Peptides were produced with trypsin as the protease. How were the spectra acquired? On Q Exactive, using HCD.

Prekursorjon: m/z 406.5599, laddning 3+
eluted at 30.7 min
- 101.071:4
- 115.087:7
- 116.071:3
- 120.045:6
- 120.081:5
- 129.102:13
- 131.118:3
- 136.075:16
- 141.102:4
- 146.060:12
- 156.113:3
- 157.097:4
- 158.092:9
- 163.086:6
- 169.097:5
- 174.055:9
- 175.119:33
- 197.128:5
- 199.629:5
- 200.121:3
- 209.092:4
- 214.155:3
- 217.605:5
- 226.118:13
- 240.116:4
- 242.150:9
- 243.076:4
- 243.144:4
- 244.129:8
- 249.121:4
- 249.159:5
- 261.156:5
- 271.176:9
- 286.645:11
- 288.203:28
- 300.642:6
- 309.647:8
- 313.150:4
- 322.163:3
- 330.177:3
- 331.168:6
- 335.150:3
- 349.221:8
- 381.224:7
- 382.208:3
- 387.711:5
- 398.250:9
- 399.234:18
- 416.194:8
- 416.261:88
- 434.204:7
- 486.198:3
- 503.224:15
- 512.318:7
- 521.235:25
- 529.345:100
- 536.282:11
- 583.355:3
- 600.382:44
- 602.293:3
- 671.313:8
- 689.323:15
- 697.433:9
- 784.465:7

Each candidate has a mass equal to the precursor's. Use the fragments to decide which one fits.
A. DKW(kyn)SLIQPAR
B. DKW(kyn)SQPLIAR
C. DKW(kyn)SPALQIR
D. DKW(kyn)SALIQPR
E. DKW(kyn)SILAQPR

Candidate C. The counts of b and y ions that match are 8 for A, 8 for B, 14 for C, 8 for D and 8 for E.

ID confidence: probable, 90%
Fragment assignments:
ion	m/z
immonium Q	101.071
internal PA-CO	141.102
y1-NH3	158.092
internal PA	169.097
y1	175.119
y3-NH3^2	200.121
b3-NH3^2	209.092
internal LQ-CO	214.155
b3^2	217.605
b2-H2O	226.118
internal LQ	242.150
b2	244.129
y2-NH3	271.176
y2	288.203
b5-H2O^2	300.642
b5^2	309.647
y6^2	349.221
y3-H2O	398.250
y3-NH3	399.234
b3-H2O	416.194
y3	416.261
b3	434.204
b4-H2O	503.224
y4-NH3	512.318
b4	521.235
y4	529.345
y5-NH3	583.355
y5	600.382
b6-H2O	671.313
b6	689.323
y6	697.433
y7	784.465